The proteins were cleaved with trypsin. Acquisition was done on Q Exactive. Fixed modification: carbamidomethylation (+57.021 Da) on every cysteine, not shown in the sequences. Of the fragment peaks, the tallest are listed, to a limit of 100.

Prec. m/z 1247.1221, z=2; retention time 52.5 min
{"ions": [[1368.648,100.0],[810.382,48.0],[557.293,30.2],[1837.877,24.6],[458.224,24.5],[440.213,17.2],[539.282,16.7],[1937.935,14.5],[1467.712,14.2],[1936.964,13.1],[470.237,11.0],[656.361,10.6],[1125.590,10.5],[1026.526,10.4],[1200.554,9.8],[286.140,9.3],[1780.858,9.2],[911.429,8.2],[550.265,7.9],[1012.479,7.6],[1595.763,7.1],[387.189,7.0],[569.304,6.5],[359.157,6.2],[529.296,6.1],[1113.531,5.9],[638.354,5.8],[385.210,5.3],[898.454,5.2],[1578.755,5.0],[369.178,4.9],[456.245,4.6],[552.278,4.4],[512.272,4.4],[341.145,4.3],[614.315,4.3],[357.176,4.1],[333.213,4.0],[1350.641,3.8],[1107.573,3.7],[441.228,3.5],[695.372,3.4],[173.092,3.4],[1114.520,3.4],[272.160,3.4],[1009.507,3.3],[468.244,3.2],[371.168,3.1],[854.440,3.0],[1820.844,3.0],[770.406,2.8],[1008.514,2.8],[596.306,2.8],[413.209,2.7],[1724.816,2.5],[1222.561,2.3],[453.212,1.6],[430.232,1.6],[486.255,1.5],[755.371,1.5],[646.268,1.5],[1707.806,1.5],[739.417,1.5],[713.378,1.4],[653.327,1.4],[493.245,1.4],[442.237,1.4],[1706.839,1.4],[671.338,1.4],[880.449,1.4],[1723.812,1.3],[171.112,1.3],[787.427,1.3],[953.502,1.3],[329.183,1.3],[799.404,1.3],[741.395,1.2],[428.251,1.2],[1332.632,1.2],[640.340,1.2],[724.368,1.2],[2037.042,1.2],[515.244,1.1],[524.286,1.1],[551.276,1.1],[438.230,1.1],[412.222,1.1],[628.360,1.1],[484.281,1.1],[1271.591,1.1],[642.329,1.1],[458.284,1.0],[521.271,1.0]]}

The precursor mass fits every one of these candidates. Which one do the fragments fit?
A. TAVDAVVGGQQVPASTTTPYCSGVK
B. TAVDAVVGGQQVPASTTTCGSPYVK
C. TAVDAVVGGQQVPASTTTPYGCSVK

Result: C, TAVDAVVGGQQVPASTTTPYGCSVK.

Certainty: 99%
Peak assignments: 1368.648: y13; 810.382: y7; 557.293: b6; 1837.877: y18; 458.224: b5; 440.213: b5-H2O; 539.282: b6-H2O; 1467.712: y14; 1936.964: y19; 656.361: b7; 1125.590: b12; 1026.526: b11; 1200.554: y11; 286.140: int(AVD); 1780.858: y17; 911.429: y8; 550.265: y5; 1012.479: y9; 1595.763: y15; 387.189: b4; 529.296: a6; 1113.531: y10; 638.354: b7-H2O; 385.210: int(VDAV); 898.454: b10; 1578.755: y15-NH3; 369.178: b4-H2O; 357.176: int(AVDA); 333.213: y3; 1350.641: y13-H2O; 1107.573: b12-H2O; 695.372: b8-H2O; 173.092: b2; 272.160: b3; 1009.507: b11-NH3; 371.168: int(GGQQ); 1820.844: y18-NH3; 770.406: b9; 1008.514: b11-H2O; 1724.816: y16 isotope; 430.232: a5; 713.378: b8; 493.245: y4; 880.449: b10-H2O; 1723.812: y16; 171.112: int(AV); 1271.591: y12